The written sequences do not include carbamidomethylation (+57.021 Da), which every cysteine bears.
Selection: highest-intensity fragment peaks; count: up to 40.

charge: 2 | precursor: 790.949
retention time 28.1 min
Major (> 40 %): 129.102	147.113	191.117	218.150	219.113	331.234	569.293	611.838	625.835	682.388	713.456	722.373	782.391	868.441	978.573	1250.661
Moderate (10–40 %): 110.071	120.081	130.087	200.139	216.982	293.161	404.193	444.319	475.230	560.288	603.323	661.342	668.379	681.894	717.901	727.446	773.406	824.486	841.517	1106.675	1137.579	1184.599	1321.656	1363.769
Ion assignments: 147.11 [y1 +K]; 218.15 [y2 +A]; 331.23 [y3 +I]; 444.32 [y4 +I]; 713.46 [y7 +PTA]; 841.52 [y8 +Q]; 978.57 [y9 +H]; 1106.68 [y10 +K]; 681.89 [y13(2+) +GQA]; 219.11 [b2 +AF]; 404.19 [b4 +GQ]; 475.23 [b5 +A]; 603.32 [b6 +K]; 868.44 [b8 +HQ]; 1137.58 [b11 +PTA]; 569.29 [b11(2+)]; 1250.66 [b12 +I]; 625.84 [b12(2+)]; 717.90 [b14(2+) +IA]; 129.10 [y1-H2O]; 130.09 [y1-NH3]; 200.14 [y2-H2O]; 824.49 [y8-NH3]; 722.37 [b7-H2O]; 560.29 [b11-H2O(2+)]; 191.12 [a2]; 110.07 [imm. H]; 120.08 [imm. F]
Match: AFGQAKHQPTAIIAK, high
Monoisotopic mass: 1579.8835 Da | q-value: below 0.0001 | Organism: Mus musculus | Observed mass: 1579.883 Da

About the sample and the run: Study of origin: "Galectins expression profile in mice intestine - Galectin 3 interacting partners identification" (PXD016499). Derived from Mus musculus. Sample details: strain: C57BL/6; material: jejunum enterocytes. Digestion protease: trypsin. Fragment ions were generated by HCD.